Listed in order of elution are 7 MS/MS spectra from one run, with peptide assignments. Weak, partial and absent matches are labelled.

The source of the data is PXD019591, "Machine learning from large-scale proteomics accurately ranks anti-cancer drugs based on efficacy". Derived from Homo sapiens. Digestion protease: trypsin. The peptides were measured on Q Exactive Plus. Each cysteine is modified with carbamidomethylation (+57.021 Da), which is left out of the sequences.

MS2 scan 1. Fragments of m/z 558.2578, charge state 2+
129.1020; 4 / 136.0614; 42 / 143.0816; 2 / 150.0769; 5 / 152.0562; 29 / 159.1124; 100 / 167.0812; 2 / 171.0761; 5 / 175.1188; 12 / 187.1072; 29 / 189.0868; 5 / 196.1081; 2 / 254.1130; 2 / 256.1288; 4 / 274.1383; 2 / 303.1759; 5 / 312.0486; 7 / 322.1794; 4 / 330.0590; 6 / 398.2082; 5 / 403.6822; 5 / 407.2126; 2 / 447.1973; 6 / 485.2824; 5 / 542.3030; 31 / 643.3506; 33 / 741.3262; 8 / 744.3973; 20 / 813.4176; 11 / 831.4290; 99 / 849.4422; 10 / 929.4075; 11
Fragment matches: 175.1188 y1; 303.1759 y2; 741.3262 y6; 929.4075 y8; 187.1072 b2; 274.1383 b3; 485.2824 y4-H3PO4; 542.3030 y5-H3PO4; 643.3506 y6-H3PO4; 322.1794 y6-H3PO4++; 744.3973 y7-H3PO4; 831.4290 y8-H3PO4; 256.1288 b3-H2O; 159.1124 a2; 171.0761 internal ST-H2O; 189.0868 internal ST
Candidates:
* SVSTTGS(+79.97)LQR	99%
Modified residues: phosphorylation on S7 | Precursor mass error: -0.8 ppm | Taxon: Homo sapiens

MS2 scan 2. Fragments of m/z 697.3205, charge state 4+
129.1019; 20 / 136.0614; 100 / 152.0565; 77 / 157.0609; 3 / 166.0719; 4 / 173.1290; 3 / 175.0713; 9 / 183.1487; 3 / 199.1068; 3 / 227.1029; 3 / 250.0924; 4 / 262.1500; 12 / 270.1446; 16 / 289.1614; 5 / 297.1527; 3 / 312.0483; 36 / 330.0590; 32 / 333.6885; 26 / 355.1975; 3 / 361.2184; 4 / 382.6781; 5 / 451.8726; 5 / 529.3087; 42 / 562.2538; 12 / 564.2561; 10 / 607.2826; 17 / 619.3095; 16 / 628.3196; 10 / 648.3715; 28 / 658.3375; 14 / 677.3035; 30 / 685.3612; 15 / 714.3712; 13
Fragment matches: 262.1500 y2; 361.2184 y3; 529.3087 y5; 564.2561 y10++; 677.3035 y12++; 451.8726 y12+++; 175.0713 b2; 685.3612 y7-H3PO4; 628.3196 y12-H3PO4++; 157.0609 b2-H2O; 270.1446 b3-H2O; 297.1527 internal PAQ; 355.1975 internal PAVS; 607.2826 internal PLDHGS
Candidates:
* SSLPLDHGSPAQENPESEKSS(+79.97)PAVSR	70%
* SSLPLDHGSPAQENPESEKS(+79.97)SPAVSR	15%
Taxon: Homo sapiens

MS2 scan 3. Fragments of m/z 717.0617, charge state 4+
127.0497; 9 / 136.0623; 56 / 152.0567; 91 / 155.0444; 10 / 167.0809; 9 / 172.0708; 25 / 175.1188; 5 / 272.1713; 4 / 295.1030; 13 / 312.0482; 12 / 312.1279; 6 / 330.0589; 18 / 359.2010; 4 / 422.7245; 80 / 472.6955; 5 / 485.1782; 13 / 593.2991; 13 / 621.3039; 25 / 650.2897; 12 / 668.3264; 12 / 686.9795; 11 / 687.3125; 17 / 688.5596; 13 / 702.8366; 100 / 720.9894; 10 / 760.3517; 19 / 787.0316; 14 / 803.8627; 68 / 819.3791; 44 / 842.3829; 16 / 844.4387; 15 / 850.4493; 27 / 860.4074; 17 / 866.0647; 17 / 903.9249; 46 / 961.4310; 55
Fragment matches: 175.1188 y1; 844.4387 y7; 422.7245 y7++; 621.3039 y11++; 702.8366 y12++; 760.3517 y13++; 803.8627 y14++; 860.4074 y15++; 903.9249 y16++; 961.4310 y17++; 686.9795 y18+++; 787.0316 y22+++; 819.3791 y23+++; 172.0708 b2; 155.0444 b2-NH3; 312.1279 b4-H3PO4; 687.3125 y18+++ M+1
Candidates:
* GNAS(+79.97)PGAATHDSLSDYGPQDSRPTPMR	98%
Modified residues: phosphorylation on S4 | Precursor mass error: -0.3 ppm | Taxon: Homo sapiens

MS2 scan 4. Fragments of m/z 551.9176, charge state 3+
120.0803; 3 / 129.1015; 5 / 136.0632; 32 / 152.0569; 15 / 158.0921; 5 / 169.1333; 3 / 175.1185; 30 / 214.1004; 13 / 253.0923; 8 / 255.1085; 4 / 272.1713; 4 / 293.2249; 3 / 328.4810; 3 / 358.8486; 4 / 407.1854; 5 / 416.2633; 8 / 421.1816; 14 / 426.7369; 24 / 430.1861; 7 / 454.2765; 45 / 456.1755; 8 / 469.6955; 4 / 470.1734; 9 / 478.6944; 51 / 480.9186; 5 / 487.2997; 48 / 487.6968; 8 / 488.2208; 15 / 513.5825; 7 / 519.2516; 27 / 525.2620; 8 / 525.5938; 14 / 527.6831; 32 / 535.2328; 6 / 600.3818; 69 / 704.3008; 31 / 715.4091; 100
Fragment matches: 175.1185 y1; 416.2633 y3; 487.2997 y4; 600.3818 y5; 715.4091 y6; 426.7369 y7++; 470.1734 b7++; 527.6831 b8++; 158.0921 y1-NH3; 255.1085 b2-NH3; 488.2208 b4-H3PO4; 704.3008 b6-H3PO4; 421.1816 b7-H3PO4++; 478.6944 b8-H3PO4++; 535.2328 b9-H3PO4++; 519.2516 p-H3PO4+++; 253.0923 internal HD; 120.0803 imm F
Candidates:
* DRS(+79.97)FSEHDLAQLR	75%
* DRSFS(+79.97)EHDLAQLR	25%
Taxon: Homo sapiens

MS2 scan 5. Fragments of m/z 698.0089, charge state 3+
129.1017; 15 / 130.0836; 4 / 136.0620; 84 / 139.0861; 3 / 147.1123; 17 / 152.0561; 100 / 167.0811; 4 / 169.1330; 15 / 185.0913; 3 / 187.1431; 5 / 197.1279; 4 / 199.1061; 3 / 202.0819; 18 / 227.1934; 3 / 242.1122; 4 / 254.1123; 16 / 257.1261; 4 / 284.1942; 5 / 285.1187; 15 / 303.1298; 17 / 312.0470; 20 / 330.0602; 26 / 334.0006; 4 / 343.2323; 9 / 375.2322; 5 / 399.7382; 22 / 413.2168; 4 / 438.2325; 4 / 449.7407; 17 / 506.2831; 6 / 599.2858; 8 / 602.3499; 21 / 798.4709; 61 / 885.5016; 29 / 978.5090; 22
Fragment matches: 147.1123 y1; 343.2323 y3; 602.3499 y6; 798.4709 y8; 399.7382 y8++; 885.5016 y9; 129.1017 y1-H2O; 167.0811 b2-H3PO4; 254.1123 b3-H3PO4; 242.1122 internal PSG; 438.2325 internal PSGPV
Candidates:
* S(+79.97)PSGPVKS(+79.97)PPLSPVGTTPVK	65%
* SPS(+79.97)GPVKS(+79.97)PPLSPVGTTPVK	15%
Taxon: Homo sapiens

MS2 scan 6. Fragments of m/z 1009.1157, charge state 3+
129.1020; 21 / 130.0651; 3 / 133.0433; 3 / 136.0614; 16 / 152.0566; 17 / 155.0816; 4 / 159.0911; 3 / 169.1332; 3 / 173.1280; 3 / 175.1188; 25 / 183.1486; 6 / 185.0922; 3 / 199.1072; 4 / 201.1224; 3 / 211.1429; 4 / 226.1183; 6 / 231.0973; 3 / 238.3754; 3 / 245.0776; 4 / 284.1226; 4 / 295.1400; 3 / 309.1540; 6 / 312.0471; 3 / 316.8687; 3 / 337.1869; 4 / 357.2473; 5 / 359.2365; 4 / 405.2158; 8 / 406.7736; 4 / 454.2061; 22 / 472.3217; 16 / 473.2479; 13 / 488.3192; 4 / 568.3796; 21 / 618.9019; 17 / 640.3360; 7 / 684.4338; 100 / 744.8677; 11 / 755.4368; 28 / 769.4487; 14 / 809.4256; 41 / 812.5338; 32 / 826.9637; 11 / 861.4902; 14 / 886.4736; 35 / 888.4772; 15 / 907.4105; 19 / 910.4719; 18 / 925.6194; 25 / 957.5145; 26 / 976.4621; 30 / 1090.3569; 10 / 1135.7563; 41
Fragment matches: 175.1188 y1; 488.3192 y4; 684.4338 y6; 812.5338 y7; 406.7736 y7++; 925.6194 y8; 1135.7563 y10; 568.3796 y10++; 618.9019 y11++; 769.4487 y14++; 826.9637 y15++; 199.1072 b2-NH3; 976.4621 p-H3PO4+++; 173.1280 internal SL-CO; 183.1486 internal PI-CO; 201.1224 internal SL; 211.1429 internal PI; 245.0776 internal DE
Candidates:
* SKDEEEDEES(+79.97)DDADDTPILKPVSLLR	55%
* S(+79.97)KDEEEDEESDDADDTPILKPVSLLR	35%
Taxon: Homo sapiens

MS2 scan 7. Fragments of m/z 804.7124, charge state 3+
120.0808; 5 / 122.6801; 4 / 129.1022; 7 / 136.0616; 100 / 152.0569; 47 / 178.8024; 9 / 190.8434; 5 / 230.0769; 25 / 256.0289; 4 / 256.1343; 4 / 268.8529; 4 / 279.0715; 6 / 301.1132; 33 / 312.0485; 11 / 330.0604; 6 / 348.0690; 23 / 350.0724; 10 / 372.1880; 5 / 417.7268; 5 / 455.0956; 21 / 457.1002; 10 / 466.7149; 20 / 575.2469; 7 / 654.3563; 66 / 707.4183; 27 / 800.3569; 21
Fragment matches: 654.3563 y6; 466.7149 y8++; 230.0769 b2; 301.1132 b3; 417.7268 y8-H3PO4++; 575.2469 internal PSFQD; 120.0808 imm F
Candidates:
* DNAVPGAPSFQDPAIPT(+79.97)PPPSTR	60%